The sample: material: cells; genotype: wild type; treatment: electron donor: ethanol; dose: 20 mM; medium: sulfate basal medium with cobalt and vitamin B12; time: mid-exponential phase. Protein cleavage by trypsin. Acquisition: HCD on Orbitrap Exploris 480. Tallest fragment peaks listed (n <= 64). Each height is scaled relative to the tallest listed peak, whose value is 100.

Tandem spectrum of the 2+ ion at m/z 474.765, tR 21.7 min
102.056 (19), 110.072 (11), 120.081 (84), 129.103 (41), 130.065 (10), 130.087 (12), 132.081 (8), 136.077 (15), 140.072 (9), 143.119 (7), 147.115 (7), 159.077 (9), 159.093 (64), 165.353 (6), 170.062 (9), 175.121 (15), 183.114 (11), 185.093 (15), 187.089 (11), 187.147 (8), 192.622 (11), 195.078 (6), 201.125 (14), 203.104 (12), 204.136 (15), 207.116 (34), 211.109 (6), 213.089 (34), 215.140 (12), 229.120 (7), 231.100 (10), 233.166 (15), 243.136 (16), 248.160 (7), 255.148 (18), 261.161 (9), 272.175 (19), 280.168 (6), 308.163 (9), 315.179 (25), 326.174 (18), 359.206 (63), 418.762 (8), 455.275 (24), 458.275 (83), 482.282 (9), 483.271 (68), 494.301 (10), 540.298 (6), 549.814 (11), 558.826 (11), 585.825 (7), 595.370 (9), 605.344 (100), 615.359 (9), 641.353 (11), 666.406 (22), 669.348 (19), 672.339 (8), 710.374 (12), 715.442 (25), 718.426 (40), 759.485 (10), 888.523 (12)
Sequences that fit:
1. ETLFVSPR (secure, 99%)
Modifications: none
Molecular formula: C43H69N11O13
Calculated monoisotopic mass: 947.5076 Da
Cleavages seen: 6 of 7
From protein: Acid phosphatase (C3Y92_07645, A0A4P6HPL4)
Residues: 23-30
Neutral mass: 947.515 Da
Specificity: one end was not made by the enzyme
Stretches of unproven order: E1-T2
Peaks accounted for:
102.056 19 a1
110.072 11 unknown
120.081 84 immonium F
129.103 41 unknown
130.065 10 unknown
130.087 12 unknown
132.081 8 unknown
136.077 15 unknown
140.072 9 unknown
143.119 7 unknown
147.115 7 unknown
159.077 9 unknown
159.093 64 unknown
165.353 6 unknown
170.062 9 unknown
175.121 15 y1
183.114 11 unknown
185.093 15 internal-SP
187.089 11 unknown
187.147 8 internal-TL-CO
192.622 11 unknown
195.078 6 unknown
201.125 14 unknown
203.104 12 a2
204.136 15 unknown
207.116 34 unknown
211.109 6 unknown
213.089 34 b2-H2O
215.140 12 internal-TL
229.120 7 unknown
231.100 10 b2
233.166 15 internal-LF-CO
243.136 16 unknown
248.160 7 unknown
255.148 18 y2-NH3
261.161 9 internal-LF
272.175 19 y2
280.168 6 unknown
308.163 9 unknown
315.179 25 unknown
326.174 18 b3-H2O
359.206 63 y3
418.762 8 unknown
455.275 24 unknown
458.275 83 y4
482.282 9 unknown
483.271 68 unknown
494.301 10 unknown
540.298 6 unknown
549.814 11 unknown
558.826 11 unknown
585.825 7 unknown
595.370 9 unknown
605.344 100 y5
615.359 9 unknown
641.353 11 unknown
666.406 22 unknown
669.348 19 unknown
672.339 8 unknown
710.374 12 unknown
715.442 25 unknown
718.426 40 y6
759.485 10 unknown
888.523 12 unknown